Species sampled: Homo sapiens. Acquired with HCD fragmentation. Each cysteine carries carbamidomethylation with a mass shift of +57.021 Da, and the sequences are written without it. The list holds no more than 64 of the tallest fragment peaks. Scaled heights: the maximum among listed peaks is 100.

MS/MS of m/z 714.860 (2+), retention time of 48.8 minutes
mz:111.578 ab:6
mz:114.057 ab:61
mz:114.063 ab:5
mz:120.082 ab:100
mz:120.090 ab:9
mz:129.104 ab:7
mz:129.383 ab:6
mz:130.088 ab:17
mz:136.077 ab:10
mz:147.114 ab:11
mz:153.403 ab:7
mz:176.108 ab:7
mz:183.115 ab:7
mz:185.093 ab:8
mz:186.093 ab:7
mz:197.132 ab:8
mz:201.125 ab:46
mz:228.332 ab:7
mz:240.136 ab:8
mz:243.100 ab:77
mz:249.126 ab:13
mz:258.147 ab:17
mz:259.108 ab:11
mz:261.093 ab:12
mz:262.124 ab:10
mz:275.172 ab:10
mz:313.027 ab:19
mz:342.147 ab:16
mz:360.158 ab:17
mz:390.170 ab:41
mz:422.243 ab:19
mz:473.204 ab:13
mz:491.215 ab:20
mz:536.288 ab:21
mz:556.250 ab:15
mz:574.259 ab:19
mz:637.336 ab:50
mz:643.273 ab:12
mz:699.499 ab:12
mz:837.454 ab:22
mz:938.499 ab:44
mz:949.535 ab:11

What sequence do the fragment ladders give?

Taking the precursor at m/z 714.860 with its charge of 2+, we get a neutral mass of 1427.705 Da.

The y series is read from the C-terminus and starts from water plus a proton (19.018):
y1 147.114: +128.096 = K
y2 275.172: +128.058 = Q
y3 422.243: +147.071 = F
y4 536.288: +114.045 = N
y5 637.336: +101.048 = T
y7 837.454: +200.118 = a gap, perhaps L/I + S, or T + V
y8 938.499: +101.045 = T
The whole peptide (MH+) lies 490.21 above the last y ion, matching an unread stretch

The b-ion series, read from the N-terminus, with a start of 1.007 (one proton):
b1 114.057: +113.050 = A with the terminal +42.01
b2 243.100: +129.043 = E
b3 390.170: +147.070 = F
b4 491.215: +101.045 = T

These steps get as far as (+42.01)-AEFTT<gap 200.118>TNFQK, leaving the gaps open.

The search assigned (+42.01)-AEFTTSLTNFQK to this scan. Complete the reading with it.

Gap 200.118 -> SL (200.116)
The peptide's calculated mass is 1427.693 Da.

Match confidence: almost certain
Peak identities:
ion	m/z
b1+	114.057
imm(F)	120.082
y1-H2O+	129.104
y1-NH3+	130.088
y1+	147.114
internal-SL-H2O	183.115
internal-SL	201.125
b2+	243.100
internal-FT	249.126
y2-NH3+	258.147
y2+	275.172
b3+	390.170
y3+	422.243
b4-H2O+	473.204
b4+	491.215
y4+	536.288
b5-H2O+	574.259
y5+	637.336
y7+	837.454
y8+	938.499